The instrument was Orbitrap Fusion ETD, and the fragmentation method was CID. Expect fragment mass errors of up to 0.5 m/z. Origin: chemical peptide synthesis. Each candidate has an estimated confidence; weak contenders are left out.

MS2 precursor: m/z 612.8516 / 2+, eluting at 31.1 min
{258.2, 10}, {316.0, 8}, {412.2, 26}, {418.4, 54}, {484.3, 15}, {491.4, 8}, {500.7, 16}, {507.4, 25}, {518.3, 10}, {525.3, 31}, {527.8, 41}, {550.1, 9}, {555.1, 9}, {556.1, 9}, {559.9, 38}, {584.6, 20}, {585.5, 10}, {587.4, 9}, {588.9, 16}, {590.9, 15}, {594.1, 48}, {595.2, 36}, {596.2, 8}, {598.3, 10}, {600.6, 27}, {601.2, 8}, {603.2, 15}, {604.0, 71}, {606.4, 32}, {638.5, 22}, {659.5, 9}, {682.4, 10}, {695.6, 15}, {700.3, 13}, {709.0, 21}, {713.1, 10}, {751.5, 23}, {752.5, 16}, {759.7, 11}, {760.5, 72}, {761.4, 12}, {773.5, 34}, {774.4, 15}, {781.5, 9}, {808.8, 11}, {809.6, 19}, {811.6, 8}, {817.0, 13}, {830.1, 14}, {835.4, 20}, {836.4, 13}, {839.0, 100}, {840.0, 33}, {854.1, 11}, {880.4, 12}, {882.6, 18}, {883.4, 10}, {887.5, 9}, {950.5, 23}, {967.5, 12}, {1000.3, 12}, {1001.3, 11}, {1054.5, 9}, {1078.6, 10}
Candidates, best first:
1) GLSSELLLHQK (99%)
Modifications: none
Formula: C54H93N15O17
Share of listed intensity explained: 28%
Bonds covered: 10 of 10
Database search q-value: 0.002
Fragment ions:
- 412.2: y3 +HQK
- 525.3: y4 +L
- 638.5: y5 +L
- 751.5: y6 +L
- 880.4: y7 +E
- 967.5: y8 +S
- 484.3: y8++
- 1054.5: y9 +S
- 527.8: y9++
- 584.6: y10++ +L
- 258.2: b3 +GLS
- 587.4: b6 +SEL
- 700.3: b7 +L
- 950.5: b9 +LH
- 1078.6: b10 +Q
- 682.4: b7-H2O
- 604.0: parent-H2O++